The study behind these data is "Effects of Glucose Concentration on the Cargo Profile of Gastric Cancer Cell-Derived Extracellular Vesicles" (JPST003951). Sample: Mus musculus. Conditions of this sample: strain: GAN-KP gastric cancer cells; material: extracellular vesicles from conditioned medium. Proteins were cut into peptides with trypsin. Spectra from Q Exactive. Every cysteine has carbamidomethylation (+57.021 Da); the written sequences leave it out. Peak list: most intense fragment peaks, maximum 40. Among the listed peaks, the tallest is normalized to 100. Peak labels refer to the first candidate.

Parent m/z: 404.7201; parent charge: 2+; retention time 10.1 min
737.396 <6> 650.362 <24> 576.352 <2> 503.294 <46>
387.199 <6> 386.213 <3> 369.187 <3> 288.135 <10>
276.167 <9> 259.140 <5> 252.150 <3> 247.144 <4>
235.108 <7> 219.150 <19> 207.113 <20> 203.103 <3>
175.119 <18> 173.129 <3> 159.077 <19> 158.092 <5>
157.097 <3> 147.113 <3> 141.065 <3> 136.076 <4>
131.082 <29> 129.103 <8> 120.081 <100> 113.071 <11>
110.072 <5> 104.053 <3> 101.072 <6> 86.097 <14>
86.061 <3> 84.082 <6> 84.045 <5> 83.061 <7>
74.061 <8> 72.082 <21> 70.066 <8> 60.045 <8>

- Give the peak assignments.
  60.045,imm S
72.082,imm V
74.061,imm T
84.045,imm Q-17
101.072,imm Q
120.081,imm F
131.082,a2
141.065,b2-18
158.092,y1-17
159.077,b2
175.119,y1
207.113,int. SF-28
219.150,int. FV-28
235.108,int. SF
247.144,int. FV
252.150,y4^2
259.140,y2-17
276.167,y2
288.135,b3-18
386.213,y3-18
387.199,b4-18
503.294,y4
650.362,y5
737.396,y6

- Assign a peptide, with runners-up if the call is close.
  ASFVQTR
Assignment confidence: 99%

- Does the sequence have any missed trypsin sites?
  No missed cleavages.